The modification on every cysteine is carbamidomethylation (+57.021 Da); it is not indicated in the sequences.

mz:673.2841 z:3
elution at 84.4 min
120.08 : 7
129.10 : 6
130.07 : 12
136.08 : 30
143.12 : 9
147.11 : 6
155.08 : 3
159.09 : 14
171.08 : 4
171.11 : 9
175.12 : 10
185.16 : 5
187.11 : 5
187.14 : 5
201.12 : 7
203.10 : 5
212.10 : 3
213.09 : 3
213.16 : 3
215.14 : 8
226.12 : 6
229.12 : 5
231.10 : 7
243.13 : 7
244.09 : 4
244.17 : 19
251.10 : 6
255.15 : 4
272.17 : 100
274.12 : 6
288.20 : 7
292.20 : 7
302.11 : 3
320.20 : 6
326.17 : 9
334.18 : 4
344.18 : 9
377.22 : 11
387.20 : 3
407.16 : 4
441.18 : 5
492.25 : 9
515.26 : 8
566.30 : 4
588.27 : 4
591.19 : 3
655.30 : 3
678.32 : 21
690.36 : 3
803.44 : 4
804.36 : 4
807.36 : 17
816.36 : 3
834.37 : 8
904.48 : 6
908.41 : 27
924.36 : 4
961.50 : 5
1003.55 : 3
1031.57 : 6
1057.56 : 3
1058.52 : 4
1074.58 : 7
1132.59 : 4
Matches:
  VAYSN(deam)DSAN(deam)WTEYQDPR, probability 0.90
Formula: C87H120N22O34; Precursor mass error: -1.6 ppm; Matched intensity: 55%; Bonds covered: 10 of 16; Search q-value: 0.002; From protein: Lactadherin (MFGE8, Q08431); Position in protein: 321-337; Organism: Homo sapiens; Order not fixed by the main ion series: V1-A2, S4-N9
Interpreted peaks: 136.08 = imm. Y, 143.12 = a2, 159.09 = imm. W, 171.11 = b2, 175.12 = y1, 203.10 = internal-TE-28, 213.09 = internal-DP, 231.10 = internal-TE, 244.09 = internal-QD, 251.10 = internal-YS, 255.15 = y2-17, 272.17 = y2, 274.12 = internal-N(deam)W-28, 302.11 = internal-N(deam)W, 334.18 = b3, 387.20 = y3, 407.16 = internal-YQD, 515.26 = y4, 678.32 = y5, 807.36 = y6, 908.41 = y7, 924.36 = b9

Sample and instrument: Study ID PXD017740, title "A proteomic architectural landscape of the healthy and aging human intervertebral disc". Organism: Homo sapiens. Proteins were proteolysed with trypsin. Instrument used: Orbitrap Fusion Lumos. Fragmentation used: HCD.